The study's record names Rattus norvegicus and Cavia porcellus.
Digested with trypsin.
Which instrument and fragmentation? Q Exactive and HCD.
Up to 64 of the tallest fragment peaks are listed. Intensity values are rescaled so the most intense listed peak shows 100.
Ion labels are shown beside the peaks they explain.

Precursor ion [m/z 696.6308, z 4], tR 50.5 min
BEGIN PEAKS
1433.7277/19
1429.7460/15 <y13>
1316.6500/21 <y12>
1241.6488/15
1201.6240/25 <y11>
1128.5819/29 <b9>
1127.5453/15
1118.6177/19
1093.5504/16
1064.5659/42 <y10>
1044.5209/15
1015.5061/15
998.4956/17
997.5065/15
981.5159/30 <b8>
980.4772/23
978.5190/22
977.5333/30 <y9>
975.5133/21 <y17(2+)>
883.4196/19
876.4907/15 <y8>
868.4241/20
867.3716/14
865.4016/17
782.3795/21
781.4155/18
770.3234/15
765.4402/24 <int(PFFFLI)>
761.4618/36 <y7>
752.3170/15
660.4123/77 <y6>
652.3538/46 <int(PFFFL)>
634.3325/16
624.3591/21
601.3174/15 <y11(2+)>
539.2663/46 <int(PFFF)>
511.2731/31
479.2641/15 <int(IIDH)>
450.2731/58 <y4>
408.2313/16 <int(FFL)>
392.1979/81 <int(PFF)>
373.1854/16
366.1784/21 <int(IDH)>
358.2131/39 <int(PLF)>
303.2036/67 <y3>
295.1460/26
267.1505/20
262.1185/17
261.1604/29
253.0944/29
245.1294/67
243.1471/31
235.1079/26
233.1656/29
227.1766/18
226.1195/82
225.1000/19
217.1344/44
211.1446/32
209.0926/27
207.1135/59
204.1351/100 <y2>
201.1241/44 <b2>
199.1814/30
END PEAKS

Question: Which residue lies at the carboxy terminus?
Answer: Lysine, symbol K.

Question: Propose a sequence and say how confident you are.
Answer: LSFNKPFFFLIIDHSTDTPLFVGK - 0.99

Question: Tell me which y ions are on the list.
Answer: y2, y3, y4, y6, y7, y8, y9, y10, y11, y12, y13 and y17.